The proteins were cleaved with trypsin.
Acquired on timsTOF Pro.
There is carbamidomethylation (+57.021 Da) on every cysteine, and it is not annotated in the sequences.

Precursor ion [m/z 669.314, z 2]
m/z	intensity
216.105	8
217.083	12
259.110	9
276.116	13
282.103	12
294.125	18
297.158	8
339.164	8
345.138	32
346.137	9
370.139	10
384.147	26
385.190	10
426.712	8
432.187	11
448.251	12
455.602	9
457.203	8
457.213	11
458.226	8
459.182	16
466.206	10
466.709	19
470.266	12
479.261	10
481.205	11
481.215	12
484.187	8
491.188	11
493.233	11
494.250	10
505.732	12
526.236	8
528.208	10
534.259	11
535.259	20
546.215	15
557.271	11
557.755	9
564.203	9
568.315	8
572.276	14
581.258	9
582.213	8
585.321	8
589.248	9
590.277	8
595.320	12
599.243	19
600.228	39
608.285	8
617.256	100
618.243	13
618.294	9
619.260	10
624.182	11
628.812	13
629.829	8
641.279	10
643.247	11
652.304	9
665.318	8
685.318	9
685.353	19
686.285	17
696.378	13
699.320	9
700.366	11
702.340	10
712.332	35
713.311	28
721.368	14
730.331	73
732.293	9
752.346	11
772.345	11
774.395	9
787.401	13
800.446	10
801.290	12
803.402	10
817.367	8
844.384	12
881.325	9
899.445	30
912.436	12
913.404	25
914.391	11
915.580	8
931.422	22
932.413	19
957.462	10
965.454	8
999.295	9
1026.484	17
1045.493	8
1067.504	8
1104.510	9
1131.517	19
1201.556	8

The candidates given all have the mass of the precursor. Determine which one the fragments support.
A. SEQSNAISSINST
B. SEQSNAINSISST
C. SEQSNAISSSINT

Final answer: B, SEQSNAINSISST. The b and y ions that match come to 9 for A, 12 for B and 9 for C.

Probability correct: 99%
Annotation: 617.256 = b6, 730.331 = b7, 600.228 = b6-NH3, 712.332 = b7-H2O, 345.138 = b3, 713.311 = b7-NH3, 913.404 = b9-H2O, 931.422 = b9, 599.243 = b6-H2O, 1131.517 = b11, 294.125 = y3, 1026.484 = b10-H2O, 459.182 = EQSN internal, 546.215 = b5, 721.368 = y7, 276.116 = y3-H2O, 844.384 = b8, 217.083 = b2, 914.391 = b9-NH3, 494.250 = y5, 702.340 = a7, 528.208 = b5-H2O, 774.395 = y8-H2O, 1104.510 = y11-NH3, 590.277 = y6-H2O, 1201.556 = b12-NH3, 608.285 = y6